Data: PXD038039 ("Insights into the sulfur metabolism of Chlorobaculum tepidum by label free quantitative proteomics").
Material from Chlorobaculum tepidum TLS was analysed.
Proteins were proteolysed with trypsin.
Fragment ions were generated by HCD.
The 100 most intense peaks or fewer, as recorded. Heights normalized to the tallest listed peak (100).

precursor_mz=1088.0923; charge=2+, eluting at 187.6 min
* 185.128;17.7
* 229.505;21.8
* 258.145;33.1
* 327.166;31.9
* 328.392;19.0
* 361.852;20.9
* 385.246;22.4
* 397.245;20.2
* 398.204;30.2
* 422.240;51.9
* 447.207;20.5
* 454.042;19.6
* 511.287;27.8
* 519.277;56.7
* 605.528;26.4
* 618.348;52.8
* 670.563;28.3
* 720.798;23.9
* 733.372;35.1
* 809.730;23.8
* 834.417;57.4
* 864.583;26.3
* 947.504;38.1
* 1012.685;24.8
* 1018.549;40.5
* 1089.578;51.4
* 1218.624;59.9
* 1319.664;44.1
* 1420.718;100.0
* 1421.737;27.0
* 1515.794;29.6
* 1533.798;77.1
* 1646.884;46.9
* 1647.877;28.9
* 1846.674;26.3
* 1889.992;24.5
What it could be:
- ASVASILLTTEAAITDVKEDK	99%
Mods: none
Molecular formula: C94H163N23O35
Calculated mass: 2174.1682 Da
Error: +0.9 ppm
Intensity explained: 62%
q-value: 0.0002
Source protein: Chaperonin GroEL (groEL, Q8KF02)
Protein positions: 509-529
Neutral mass: 2174.170 Da
Cleavage: one end was not made by the enzyme
Residues the ladder does not order: A1-V3, A4-I6, E11-A12, K18-K21
Ion assignments: 1420.718 -> y13, 1533.798 -> y14, 1218.624 -> y11, 834.417 -> y7, 519.277 -> y4, 618.348 -> y5, 1646.884 -> y15, 1319.664 -> y12, 1018.549 -> y9, 947.504 -> y8, 733.372 -> y6, 258.145 -> b3, 398.204 -> b5-H2O, 1515.794 -> y14-H2O, 1647.877 -> y15 isotope, 511.287 -> b6-H2O, 385.246 -> int. ASIL, 185.128 -> int. AI